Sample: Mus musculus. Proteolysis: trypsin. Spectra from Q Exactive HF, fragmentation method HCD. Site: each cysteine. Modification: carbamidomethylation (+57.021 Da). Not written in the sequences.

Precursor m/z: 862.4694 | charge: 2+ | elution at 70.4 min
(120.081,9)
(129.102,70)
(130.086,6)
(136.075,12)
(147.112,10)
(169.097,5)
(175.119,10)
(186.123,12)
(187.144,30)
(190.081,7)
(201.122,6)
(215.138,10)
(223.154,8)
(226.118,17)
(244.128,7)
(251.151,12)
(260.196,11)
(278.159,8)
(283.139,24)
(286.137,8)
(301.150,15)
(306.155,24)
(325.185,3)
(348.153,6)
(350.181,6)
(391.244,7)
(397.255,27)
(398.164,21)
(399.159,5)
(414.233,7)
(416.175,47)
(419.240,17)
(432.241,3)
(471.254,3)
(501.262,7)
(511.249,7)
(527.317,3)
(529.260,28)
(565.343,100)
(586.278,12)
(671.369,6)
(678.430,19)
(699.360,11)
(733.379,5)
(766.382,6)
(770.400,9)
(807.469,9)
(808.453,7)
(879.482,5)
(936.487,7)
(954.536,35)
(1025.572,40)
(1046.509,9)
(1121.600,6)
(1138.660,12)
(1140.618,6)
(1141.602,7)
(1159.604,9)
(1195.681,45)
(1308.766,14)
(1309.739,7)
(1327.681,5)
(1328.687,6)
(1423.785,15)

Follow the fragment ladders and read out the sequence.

Since the precursor at m/z 862.4694 has charge 2+, its neutral mass is 1722.924 Da.

Here is the y series, read from the C-terminus and starting from water plus a proton (19.018):
y1 147.112: +128.094 = K
y2 260.196: +113.084 = L/I
y3 397.255: +137.059 = H
y5 565.343: +168.088 = a gap, perhaps A + P
y6 678.430: +113.087 = L/I
y7 807.469: +129.039 = E
y8 954.536: +147.067 = F
y9 1025.572: +71.036 = A
y10 1138.660: +113.088 = L/I
y11 1195.681: +57.021 = G
y12 1308.766: +113.085 = L/I
y13 1423.785: +115.019 = D
The gap from the last y ion to the whole peptide (MH+) is 300.15, which corresponds to an unread stretch

b series, reading in from the N-terminus, initial value a proton (1.007):
b ion 301.150: +300.143 = an unread stretch
b ion 416.175: +115.025 = D
b ion 529.260: +113.085 = L/I
b ion 586.278: +57.018 = G
b ion 699.360: +113.082 = L/I
b ion 770.400: +71.040 = A
b ion 1046.509: +276.109 = a gap, perhaps E + F
b ion 1159.604: +113.095 = L/I
b ion 1327.681: +168.077 = a gap, perhaps A + P
Gap from the last b ion to MH+ - H2O: 378.24 = an unread stretch

Partial sequence: <gap 300.143>DLGLAFEL<gap 168.077>HLK. L stands for leucine or isoleucine, which have the same mass.

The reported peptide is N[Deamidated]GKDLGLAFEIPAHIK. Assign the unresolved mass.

Gap 300.143 -> N[Deamidated]GK (300.143)
Gap 168.077 -> PA (168.090)
The peptide's calculated mass is 1722.930 Da.

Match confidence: 0.99
Ion assignments: 120.081 = imm F, 129.102 = y1-18, 130.086 = y1-17, 147.112 = y1, 169.097 = int PA, 186.123 = int GK, 223.154 = int HI-28, 244.128 = int KD, 251.151 = int HI, 260.196 = y2, 283.139 = b3-18, 286.137 = int DLG, 301.150 = b3, 306.155 = int PAH, 348.153 = int AFE, 397.255 = y3, 398.164 = b4-18, 414.233 = int GKDL, 416.175 = b4, 419.240 = int IPAH, 501.262 = a5, 511.249 = b5-18, 529.260 = b5, 565.343 = y5, 586.278 = b6, 671.369 = a7, 678.430 = y6, 699.360 = b7, 770.400 = b8, 807.469 = y7, 954.536 = y8, 1025.572 = y9, 1046.509 = b10, 1138.660 = y10, 1159.604 = b11, 1195.681 = y11, 1308.766 = y12, 1327.681 = b13, 1328.687 = b13 M+1, 1423.785 = y13